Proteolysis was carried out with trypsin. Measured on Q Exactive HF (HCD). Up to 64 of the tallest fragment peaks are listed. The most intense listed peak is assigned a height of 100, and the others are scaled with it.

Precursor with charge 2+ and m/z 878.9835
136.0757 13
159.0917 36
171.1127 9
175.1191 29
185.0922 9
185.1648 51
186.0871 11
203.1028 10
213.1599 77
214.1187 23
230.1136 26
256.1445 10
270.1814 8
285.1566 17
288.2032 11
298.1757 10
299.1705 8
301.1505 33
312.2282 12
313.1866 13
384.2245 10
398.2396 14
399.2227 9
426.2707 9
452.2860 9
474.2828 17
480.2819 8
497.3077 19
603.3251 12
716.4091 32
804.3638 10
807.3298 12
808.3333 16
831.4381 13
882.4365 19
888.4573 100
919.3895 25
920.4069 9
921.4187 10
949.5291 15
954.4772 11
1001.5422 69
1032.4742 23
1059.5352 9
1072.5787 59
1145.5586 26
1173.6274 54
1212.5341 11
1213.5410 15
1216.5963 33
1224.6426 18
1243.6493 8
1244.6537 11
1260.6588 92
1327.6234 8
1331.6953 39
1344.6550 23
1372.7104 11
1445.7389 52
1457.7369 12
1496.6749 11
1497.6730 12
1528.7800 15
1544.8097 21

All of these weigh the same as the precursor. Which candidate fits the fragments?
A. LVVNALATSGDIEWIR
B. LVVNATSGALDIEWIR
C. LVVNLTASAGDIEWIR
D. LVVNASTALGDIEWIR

D fits best. In terms of matched b and y ions, the counts are 15 for A, 15 for B, 13 for C and 18 for D.

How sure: confident, 99%
Interpreted peaks:
  888.4573 y7+
  1260.6588 y11+
  213.1599 b2+
  1001.5422 y8+
  1072.5787 y9+
  1173.6274 y10+
  1445.7389 y13+
  185.1648 a2+
  1331.6953 y12+
  159.0917 imm W
  716.4091 y5+
  175.1191 y1+
  214.1187 internal VN
  1544.8097 y14+
  497.3077 b5+
  474.2828 y3+
  285.1566 internal VNA
  831.4381 y6+
  313.1866 internal VVN
  603.3251 y4+
  312.2282 b3+
  186.0871 internal NA
  288.2032 y2+
  384.2245 internal VVNA
  171.1127 internal LG
  399.2227 internal LGDI
  426.2707 b4+
  480.2819 b5-NH3+